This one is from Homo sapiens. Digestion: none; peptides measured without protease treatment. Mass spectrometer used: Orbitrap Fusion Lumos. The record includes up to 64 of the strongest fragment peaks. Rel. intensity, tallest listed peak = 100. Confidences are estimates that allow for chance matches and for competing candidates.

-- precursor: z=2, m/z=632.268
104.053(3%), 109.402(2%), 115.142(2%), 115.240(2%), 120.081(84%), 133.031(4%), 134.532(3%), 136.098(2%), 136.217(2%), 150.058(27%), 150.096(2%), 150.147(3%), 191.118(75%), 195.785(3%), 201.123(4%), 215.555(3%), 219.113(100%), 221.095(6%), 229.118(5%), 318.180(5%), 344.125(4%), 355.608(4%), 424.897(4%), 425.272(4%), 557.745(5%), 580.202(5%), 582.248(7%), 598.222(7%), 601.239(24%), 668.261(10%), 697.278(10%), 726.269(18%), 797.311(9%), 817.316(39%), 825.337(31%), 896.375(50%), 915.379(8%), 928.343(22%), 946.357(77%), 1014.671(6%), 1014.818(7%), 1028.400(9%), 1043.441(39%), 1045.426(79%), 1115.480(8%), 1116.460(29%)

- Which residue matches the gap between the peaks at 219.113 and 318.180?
  The difference is 99.067, which corresponds to valine (V), residue mass 99.068.

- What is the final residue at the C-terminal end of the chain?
  It is methionine (M).

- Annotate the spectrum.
  imm(M) 104.053
imm(F) 120.081
y1 150.058
a2 191.118
internal VE-CO 201.123
b2 219.113
y2 221.095
internal VE 229.118
b3 318.180
b10^2 557.745
y5 601.239
y7 817.316
b8 915.379
y8-H2O 928.343
y8 946.357
y9-NH3 1028.400
b9 1043.441
y9 1045.426
y10 1116.460

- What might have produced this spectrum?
  FAVESEHDQAM (confident, 99%)

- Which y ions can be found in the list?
  y1, y2, y5, y7, y8, y9 and y10.